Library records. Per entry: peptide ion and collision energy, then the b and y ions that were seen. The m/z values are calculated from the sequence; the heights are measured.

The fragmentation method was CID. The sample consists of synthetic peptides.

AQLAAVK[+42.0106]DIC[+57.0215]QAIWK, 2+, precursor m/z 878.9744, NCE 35
313.187  70 "b3" / 333.192  529 "y2" / 384.224  90 "b4" / 446.276  330 "y3" / 455.261  150 "b5" / 517.313  230 "y4" / 554.330  290 "b6" / 556.792  20 "b10 2+" / 602.313  40 "y9 2+" / 620.821  30 "b11 2+"
645.372  190 "y5" / 651.847  140 "y10 2+" / 656.340  120 "b12 2+" / 687.366  50 "y11 2+" / 712.882  110 "b13 2+" / 722.884  130 "y12 2+" / 724.435  410 "b7" / 779.427  340 "y13 2+" / 805.403  669 "y6" / 805.922  240 "b14 2+"
839.462  160 "b8" / 843.456  60 "y14 2+" / 918.487  210 "y7" / 952.546  400 "b9" / 1033.514  949 "y8" / 1112.577  140 "b10" / 1203.619  999 "y9" / 1240.635  180 "b11" / 1302.688  529 "y10" / 1311.673  420 "b12"
1373.725  400 "y11" / 1424.757  909 "b13" / 1444.762  170 "y12" / 1557.846  50 "y13" / 1610.836  240 "b14"

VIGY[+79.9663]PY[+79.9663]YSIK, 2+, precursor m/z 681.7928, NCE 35
213.160  50 "b2" / 260.197  20 "y2" / 270.181  50 "b3" / 347.229  40 "y3" / 377.165  20 "y5 2+" / 425.691  90 "y6 2+" / 510.292  60 "y4" / 513.211  440 "b4" / 547.206  40 "y7 2+" / 575.717  999 "y8 2+"
610.264  70 "b5" / 632.259  420 "y9 2+" / 753.322  30 "y5" / 850.375  899 "y6" / 853.293  40 "b6" / 1016.357  10 "b7" / 1093.404  130 "y7" / 1103.389  20 "b8" / 1150.426  819 "y8" / 1216.473  70 "b9"

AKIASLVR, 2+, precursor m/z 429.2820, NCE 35
175.119  20 "y1" / 200.139  350 "b2" / 274.187  20 "y2" / 313.223  190 "b3" / 384.261  70 "b4" / 387.271  30 "y3" / 393.763  110 "y7 2+" / 474.303  170 "y4" / 545.341  599 "y5" / 584.377  10 "b6"
658.425  999 "y6" / 683.445  20 "b7"

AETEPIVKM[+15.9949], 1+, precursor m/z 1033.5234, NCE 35
294.148  60 "y2" / 393.217  280 "y3" / 431.177  50 "b4" / 506.301  20 "y4" / 528.230  20 "b5" / 603.353  999 "y5" / 641.314  240 "b6" / 732.396  40 "y6" / 740.383  849 "b7" / 833.444  320 "y7"
868.477  210 "b8"

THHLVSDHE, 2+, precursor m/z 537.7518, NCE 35
239.114  490 "b2" / 245.132  70 "b4 2+" / 285.119  80 "y2" / 338.182  10 "b6 2+" / 376.173  110 "b3" / 395.696  10 "b7 2+" / 400.146  40 "y3" / 418.698  190 "y7 2+" / 464.225  270 "b8 2+" / 487.178  280 "y4"
489.257  150 "b4" / 586.247  160 "y5" / 588.325  120 "b5" / 675.357  30 "b6" / 699.331  240 "y6" / 790.384  110 "b7" / 836.390  999 "y7" / 927.443  10 "b8"

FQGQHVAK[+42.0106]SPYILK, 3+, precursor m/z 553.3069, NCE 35
260.197  20 "y2" / 276.134  110 "b2" / 299.640  20 "b5 2+" / 317.202  30 "y5 2+" / 360.718  10 "y6 2+" / 384.693  20 "b7 2+" / 445.771  20 "y7 2+" / 461.214  30 "b4" / 469.746  60 "b8 2+" / 481.289  20 "y8 2+"
513.262  60 "b9 2+" / 530.824  60 "y9 2+" / 536.344  70 "y4" / 598.273  30 "b5" / 599.353  50 "y10 2+" / 633.397  90 "y5" / 643.320  20 "b11 2+" / 663.382  20 "y11 2+" / 691.893  999 "y12 2+" / 697.342  20 "b6"
699.862  20 "b12 2+" / 720.429  130 "y6" / 756.404  80 "b13 2+" / 768.379  20 "b7" / 890.535  40 "y7" / 961.572  40 "y8"

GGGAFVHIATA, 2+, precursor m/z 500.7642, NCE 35
172.072  30 "b3" / 191.103  320 "y2" / 243.109  150 "b4" / 262.140  40 "y3" / 370.198  70 "b8 2+" / 375.224  80 "y4" / 379.713  20 "y7 2+" / 390.177  230 "b5" / 405.716  120 "b9 2+" / 415.232  60 "y8 2+"
443.743  100 "y9 2+" / 456.240  999 "b10 2+" / 472.253  140 "y10 2+" / 489.246  210 "b6" / 512.283  210 "y5" / 611.351  380 "y6" / 626.305  140 "b7" / 739.389  150 "b8" / 758.420  440 "y7" / 810.426  889 "b9"
829.457  50 "y8" / 886.478  30 "y9" / 911.473  90 "b10"